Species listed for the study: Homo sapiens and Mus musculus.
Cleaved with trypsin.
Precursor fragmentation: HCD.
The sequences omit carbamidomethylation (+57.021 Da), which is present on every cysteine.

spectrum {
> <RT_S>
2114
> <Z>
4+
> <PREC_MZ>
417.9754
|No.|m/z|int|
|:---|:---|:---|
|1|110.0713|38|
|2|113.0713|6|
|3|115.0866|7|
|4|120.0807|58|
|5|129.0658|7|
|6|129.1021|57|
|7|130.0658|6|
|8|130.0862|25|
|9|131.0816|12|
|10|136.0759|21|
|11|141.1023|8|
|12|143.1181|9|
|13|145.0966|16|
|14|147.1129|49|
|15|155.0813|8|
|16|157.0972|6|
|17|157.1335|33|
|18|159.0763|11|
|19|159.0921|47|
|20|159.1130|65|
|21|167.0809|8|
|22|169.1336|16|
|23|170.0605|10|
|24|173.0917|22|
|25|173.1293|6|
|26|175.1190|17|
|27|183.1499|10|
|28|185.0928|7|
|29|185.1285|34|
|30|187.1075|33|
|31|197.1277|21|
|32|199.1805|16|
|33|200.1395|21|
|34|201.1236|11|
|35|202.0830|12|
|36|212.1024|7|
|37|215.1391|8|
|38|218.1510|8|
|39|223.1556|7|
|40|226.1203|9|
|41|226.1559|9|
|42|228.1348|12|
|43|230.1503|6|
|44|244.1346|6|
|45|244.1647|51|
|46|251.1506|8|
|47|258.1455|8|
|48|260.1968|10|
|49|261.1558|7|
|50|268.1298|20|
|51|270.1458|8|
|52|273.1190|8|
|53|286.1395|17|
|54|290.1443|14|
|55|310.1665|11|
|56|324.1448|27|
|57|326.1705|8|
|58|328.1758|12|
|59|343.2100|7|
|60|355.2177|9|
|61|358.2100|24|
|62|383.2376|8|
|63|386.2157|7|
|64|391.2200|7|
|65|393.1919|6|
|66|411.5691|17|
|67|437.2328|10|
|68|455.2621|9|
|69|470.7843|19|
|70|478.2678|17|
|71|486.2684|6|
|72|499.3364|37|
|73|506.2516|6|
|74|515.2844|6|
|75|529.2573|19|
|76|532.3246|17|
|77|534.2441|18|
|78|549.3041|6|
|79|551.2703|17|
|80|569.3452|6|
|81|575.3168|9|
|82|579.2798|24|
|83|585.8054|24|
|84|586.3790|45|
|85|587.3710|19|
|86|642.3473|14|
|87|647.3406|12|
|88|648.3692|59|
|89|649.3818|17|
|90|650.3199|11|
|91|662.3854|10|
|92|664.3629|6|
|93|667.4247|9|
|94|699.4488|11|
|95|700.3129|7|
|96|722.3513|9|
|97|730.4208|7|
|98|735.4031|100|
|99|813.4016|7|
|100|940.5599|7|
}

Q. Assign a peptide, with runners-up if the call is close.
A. ASNLLLGFDRSHPNK - secure, 99%

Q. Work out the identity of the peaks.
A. 110.0713 H immonium, 120.0807 F immonium, 129.1021 y1-H2O+, 130.0862 y1-NH3+, 131.0816 y2++, 147.1129 y1+, 159.0763 b2+, 261.1558 y2+, 273.1190 b3+, 358.2100 y3+, 529.2573 y9++, 585.8054 y10++, 642.3473 y11++, 647.3406 b12-H2O++

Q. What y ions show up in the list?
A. y1, y2, y3, y9, y10 and y11.

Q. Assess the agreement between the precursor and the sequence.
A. Computed m/z 417.9759, giving -1.1 ppm error.

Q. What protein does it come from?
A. Sortilin-related receptor (SORL1, Q92673, Homo sapiens), residues 215 to 229 (shared; other genes: 1).

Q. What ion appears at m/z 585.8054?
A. It is y10++ at m/z 585.8054: the last 10 residues (LGFDRSHPNK), charge 2+.